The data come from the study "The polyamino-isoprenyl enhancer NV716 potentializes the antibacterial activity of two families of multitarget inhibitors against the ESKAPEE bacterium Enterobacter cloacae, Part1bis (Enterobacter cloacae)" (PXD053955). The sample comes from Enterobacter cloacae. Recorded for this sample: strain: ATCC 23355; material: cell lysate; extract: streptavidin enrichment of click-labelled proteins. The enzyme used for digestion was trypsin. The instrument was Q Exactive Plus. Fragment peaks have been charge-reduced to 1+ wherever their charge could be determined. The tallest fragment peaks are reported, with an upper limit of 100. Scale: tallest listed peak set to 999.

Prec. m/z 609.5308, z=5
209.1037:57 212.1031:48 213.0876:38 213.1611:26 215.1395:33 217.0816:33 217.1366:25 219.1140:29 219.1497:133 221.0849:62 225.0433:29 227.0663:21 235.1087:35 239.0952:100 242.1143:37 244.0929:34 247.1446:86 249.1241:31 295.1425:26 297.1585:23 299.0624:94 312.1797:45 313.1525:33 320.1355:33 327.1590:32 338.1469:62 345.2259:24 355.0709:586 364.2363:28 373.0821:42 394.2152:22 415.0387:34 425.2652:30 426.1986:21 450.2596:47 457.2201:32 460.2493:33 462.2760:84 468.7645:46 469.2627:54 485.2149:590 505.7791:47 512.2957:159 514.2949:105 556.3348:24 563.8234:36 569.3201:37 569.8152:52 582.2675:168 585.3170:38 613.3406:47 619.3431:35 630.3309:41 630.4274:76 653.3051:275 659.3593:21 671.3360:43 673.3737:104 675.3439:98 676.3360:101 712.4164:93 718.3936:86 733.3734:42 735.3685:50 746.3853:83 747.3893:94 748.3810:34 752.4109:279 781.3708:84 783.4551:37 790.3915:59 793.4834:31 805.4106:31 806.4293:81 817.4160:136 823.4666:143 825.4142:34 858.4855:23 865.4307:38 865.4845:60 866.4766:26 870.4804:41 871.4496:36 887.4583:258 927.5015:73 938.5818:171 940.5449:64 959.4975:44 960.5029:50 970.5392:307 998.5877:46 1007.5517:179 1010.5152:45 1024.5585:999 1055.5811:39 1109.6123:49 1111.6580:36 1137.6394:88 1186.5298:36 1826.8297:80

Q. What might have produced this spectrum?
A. HAEFPAQQDGIIHLLHVLPGSASLSLHR, high

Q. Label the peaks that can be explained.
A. y(10) (1024.5585); b(4) (485.2149); b(6) (653.3051); b(5) (582.2675); y(4) (512.2957); y(6) (712.4164); y(11) (1137.6394); b(7) (781.3708); y(9) (927.5015); b(3) (338.1469); b(2) (209.1037); y(2) (312.1797); y(8) (870.4804); internal PGS (242.1143); y(11)++ (569.3201); y(7) (783.4551); internal PGSA (313.1525); b(3)-H2O (320.1355); a(4) (457.2201); b(6)++ (327.1590); y(3) (425.2652); internal IIH (364.2363); internal PAQ (297.1585)

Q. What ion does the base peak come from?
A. At m/z 1024.5585 the ion is y(10), which denotes the last 10 residues (PGSASLSLHR), charge 1+.

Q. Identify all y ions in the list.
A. y2, y3, y4, y6, y7, y8, y9, y10 and y11.

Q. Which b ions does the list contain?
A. b2, b3, b4, b5, b6 and b7.

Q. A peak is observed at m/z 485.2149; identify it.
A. m/z 485.2149 corresponds to b(4), i.e. the first 4 residues (HAEF), charge 1+.